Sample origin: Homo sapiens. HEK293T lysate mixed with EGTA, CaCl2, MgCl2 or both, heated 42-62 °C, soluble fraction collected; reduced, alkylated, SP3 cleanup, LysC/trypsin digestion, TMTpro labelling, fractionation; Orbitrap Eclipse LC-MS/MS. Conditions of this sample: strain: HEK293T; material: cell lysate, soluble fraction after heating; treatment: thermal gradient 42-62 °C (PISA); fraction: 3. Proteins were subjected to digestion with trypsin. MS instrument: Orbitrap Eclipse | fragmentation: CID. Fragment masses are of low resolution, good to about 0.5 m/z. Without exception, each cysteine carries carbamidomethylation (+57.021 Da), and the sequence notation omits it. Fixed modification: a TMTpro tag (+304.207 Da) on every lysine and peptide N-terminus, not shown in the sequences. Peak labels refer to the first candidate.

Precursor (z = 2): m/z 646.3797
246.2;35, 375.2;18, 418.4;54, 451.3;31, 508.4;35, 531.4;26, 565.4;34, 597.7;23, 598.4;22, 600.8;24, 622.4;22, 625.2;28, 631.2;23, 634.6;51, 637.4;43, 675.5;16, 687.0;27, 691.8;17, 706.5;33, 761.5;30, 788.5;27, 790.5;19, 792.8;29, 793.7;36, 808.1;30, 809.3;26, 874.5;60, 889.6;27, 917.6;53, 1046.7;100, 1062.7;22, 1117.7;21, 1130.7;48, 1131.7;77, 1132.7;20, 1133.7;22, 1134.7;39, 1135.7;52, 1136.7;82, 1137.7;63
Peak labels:
mz,ion
246.2,y2 +AR
375.2,y3 +E
761.5,y7
874.5,y8 +L
418.4,b1 +L
531.4,b2 +L
675.5,b4 +GS
788.5,b5 +L
917.6,b6 +E
1046.7,b7 +E
1117.7,b8 +A
889.6,a6
637.4,parent-H2O 2+
Peptide: LLGSLEEAR
Assignment confidence: very strong, 99%
Alternative assignments: n/a
Molecular formula: C50[13C]7H99N13[15N]2O18
Calculated monoisotopic mass: 1290.7468 Da
Precursor mass error: -1.5 ppm
From protein: Rootletin (CROCC, Q5TZA2)
Position in protein: 1366-1374
Precursor neutral mass: 1290.745 Da